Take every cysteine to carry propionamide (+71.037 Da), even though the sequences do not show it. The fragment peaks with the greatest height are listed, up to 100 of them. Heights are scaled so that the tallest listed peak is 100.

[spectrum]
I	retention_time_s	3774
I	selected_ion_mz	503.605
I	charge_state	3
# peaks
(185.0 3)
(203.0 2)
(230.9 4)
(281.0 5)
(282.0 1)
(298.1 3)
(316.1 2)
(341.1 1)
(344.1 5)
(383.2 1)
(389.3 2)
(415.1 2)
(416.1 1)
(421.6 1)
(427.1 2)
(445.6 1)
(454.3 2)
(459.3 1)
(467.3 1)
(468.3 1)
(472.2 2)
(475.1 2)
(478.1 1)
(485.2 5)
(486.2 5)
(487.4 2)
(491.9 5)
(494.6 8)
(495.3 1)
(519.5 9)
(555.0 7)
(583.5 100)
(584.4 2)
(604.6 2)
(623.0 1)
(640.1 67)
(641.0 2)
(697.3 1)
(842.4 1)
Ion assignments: 519.5 (y8++) | 555.0 (y9++) | 583.5 (y10++) | 640.1 (y11++) | 427.1 (y11+++) | 230.9 (b2) | 344.1 (b3) | 472.2 (b5) | 415.1 (b8++)
Best candidate: DDIGAFLPEYLKK (confidence 99%)
Monoisotopic mass: 1507.7922 Da
Backbone bonds with an ion: 5 of 12
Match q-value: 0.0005
Observed mass: 1507.793 Da
Order not fixed by the main ion series: F6-P8, E9-K13

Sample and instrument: The sample: run type: fraction series; organism: Methanosaeta and Candidatus Velamenicoccus archaeovorus (enrichment culture); material: cells; medium: methanogenic medium with limonene as carbon source; extract: 10 000 S pellet (10kS cells); fraction: gel slice 10. Proteolytic enzyme: trypsin. How were the spectra acquired? On LTQ Orbitrap Velos, using CID. Fragment tolerance: 0.5 m/z.